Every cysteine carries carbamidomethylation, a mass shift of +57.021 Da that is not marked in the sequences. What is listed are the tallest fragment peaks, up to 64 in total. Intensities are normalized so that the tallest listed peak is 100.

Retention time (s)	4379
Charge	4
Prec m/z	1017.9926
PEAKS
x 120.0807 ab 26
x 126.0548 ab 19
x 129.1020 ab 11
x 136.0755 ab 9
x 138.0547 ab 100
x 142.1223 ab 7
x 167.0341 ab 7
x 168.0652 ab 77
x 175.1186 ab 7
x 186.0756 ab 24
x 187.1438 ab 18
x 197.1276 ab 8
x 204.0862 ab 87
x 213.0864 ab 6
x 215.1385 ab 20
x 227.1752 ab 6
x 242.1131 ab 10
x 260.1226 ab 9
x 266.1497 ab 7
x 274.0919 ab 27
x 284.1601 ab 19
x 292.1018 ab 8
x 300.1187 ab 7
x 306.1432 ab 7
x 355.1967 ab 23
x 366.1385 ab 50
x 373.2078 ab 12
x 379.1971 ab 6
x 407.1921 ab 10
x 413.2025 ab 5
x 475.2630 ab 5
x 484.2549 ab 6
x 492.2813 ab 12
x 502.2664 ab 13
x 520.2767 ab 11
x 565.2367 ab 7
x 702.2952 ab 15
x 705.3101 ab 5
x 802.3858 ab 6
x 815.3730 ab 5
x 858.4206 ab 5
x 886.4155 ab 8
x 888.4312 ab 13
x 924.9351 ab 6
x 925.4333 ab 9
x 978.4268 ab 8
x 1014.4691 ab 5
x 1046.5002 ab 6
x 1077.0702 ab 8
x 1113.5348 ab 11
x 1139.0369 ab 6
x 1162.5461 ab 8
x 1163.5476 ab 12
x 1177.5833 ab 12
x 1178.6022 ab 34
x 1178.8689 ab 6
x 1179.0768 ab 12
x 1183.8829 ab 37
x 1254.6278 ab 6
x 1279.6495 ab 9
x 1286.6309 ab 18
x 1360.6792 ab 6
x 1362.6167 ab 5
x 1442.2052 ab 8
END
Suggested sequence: LTSAFPDSLYECLPAKGTGSAEAVLQNAYQAIHNEM(+15.99)R - 0.90
Explained intensity: 38%
Cleavages seen: 13 of 36
Stretches of unproven order: L1-T2, S3-A4, P6-L9, Y10-L13, P14-V24, L25-Q26, N27-Y29, N34-M36
Labelled peaks: 120.0807 = imm. F | 136.0755 = imm. Y | 175.1186 = y1 | 187.1438 = a2 | 197.1276 = b2-H2O | 215.1385 = b2 | 242.1131 = int TSA-H2O | 260.1226 = int TSA | 284.1601 = b3-H2O | 300.1187 = int PDS | 306.1432 = int SAF | 355.1967 = b4-H2O | 373.2078 = b4 | 407.1921 = int TSAF | 413.2025 = int PDSL | 492.2813 = a5 | 502.2664 = b5-H2O | 520.2767 = b5 | 565.2367 = y4 | 702.2952 = y5 | 705.3101 = int PDSLYE | 802.3858 = y13²⁺ | 815.3730 = y6 | 886.4155 = y7 | 888.4312 = b16-H2O²⁺ | 1014.4691 = y8 | 1046.5002 = y28³⁺ | 1113.5348 = y9-CH4SO | 1183.8829 = y32³⁺ | 1254.6278 = y24-CH4SO²⁺ | 1286.6309 = y24²⁺ | 1362.6167 = y11

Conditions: The specimen is from Homo sapiens. The sample: material: ejaculated spermatozoa. Protease: trypsin. The technique used to fragment the peptides was HCD.